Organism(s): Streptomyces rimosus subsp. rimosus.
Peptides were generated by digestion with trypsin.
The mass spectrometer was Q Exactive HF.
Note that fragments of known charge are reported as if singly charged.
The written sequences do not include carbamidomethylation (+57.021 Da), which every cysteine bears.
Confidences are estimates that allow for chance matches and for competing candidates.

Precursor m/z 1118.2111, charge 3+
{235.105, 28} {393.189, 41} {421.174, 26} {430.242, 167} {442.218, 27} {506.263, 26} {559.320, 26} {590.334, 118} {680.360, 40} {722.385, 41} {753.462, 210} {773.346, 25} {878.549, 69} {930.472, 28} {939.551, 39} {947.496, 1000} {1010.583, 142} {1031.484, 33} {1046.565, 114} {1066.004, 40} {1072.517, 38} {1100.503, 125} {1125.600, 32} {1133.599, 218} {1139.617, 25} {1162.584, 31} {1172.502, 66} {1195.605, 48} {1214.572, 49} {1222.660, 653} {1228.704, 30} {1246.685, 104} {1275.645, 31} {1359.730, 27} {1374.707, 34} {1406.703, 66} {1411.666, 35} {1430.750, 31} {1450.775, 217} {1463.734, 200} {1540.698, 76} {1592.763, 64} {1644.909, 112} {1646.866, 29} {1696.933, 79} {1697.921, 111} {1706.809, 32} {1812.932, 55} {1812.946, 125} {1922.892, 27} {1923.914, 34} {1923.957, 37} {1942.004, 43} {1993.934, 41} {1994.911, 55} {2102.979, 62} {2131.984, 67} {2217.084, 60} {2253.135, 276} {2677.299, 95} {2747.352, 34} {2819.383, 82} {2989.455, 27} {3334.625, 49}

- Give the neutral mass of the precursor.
  The value is 3351.611 Da, the product of (m/z − 1.00728) and 3.

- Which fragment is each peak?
  1222.66 (y11), 2253.14 (y21), 753.46 (y7), 430.24 (y4), 1010.58 (y9), 1100.50 (b11), 1812.95 (y17), 2677.30 (y25), 2819.38 (y27), 1540.70 (b15), 1195.61 (y22++), 1942.00 (y18), 1993.93 (b20), 1066.00 (b21++), 680.36 (y12++), 939.55 (y8), 1923.96 (y18-H2O), 1411.67 (b14), 1125.60 (y10), 1430.75 (y13), 235.11 (b2), 2989.46 (y29), 1359.73 (y12), 1922.89 (b19), 421.17 (b4)

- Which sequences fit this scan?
  - YAEGLAAGTEHPVDEPGLDAHPDAWPLIPGTR (confidence 0.99)

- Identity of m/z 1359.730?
  Ion y12 is the peak at m/z 1359.730: the last 12 residues (HPDAWPLIPGTR), charge 1+.